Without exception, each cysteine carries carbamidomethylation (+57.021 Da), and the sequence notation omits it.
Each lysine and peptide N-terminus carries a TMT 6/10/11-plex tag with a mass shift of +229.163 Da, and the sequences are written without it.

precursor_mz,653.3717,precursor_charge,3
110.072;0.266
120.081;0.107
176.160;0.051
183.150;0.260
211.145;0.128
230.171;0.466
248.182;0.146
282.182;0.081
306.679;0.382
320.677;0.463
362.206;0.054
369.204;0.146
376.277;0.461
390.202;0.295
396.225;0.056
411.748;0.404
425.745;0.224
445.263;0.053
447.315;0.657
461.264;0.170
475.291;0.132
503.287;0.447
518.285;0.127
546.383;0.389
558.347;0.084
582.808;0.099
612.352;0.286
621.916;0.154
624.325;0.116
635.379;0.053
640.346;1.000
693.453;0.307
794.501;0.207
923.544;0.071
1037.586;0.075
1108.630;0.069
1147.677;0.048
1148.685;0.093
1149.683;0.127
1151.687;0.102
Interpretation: CLHPLANETFVAK, 99%
Modified residues: only the fixed ones
Formula: C83[13C]8H146N20[15N]2O23S
Calculated mass: 1957.0861 Da
Share of listed intensity explained: 81%
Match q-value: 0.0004
From protein: Four and a half LIM domains protein 1 (FHL1, Q13642)
Location: 71-83
Organism: Homo sapiens
Neutral mass: 1957.093 Da
Stretches of unproven order: none
Fragment assignments:
| m/z | ion |
|---|---|
| 376.277 | y1 |
| 447.315 | y2 |
| 546.383 | y3 |
| 693.453 | y4 |
| 794.501 | y5 |
| 923.544 | y6 |
| 1037.586 | y7 |
| 1108.630 | y8 |
| 390.202 | b1 |
| 503.287 | b2 |
| 640.346 | b3 |
| 320.677 | b3^2+ |
| 369.204 | b4^2+ |
| 425.745 | b5^2+ |
| 461.264 | b6^2+ |
| 518.285 | b7^2+ |
| 582.808 | b8^2+ |
| 624.325 | b9-H2O^2+ |
| 362.206 | a1 |
| 475.291 | a2 |
| 612.352 | a3 |
| 183.150 | internal PL-CO |
| 211.145 | internal PL |
| 282.182 | internal PLA |
| 396.225 | internal PLAN |
| 110.072 | imm(H) |
| 120.081 | imm(F) |
| 230.171 | tag ion |

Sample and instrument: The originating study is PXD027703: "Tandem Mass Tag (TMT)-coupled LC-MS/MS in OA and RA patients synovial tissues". Taxonomy: Homo sapiens. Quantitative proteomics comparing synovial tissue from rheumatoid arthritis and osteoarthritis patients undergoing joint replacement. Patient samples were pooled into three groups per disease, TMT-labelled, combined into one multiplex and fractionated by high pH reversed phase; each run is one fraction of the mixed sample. Experimental condition: run type: fraction series; material: synovial tissue; mixed groups: rheumatoid arthritis pools and osteoarthritis pools; extract: high pH reversed-phase peptide fraction. Proteolytic enzyme: trypsin. MS instrument: Q Exactive | fragmentation: HCD.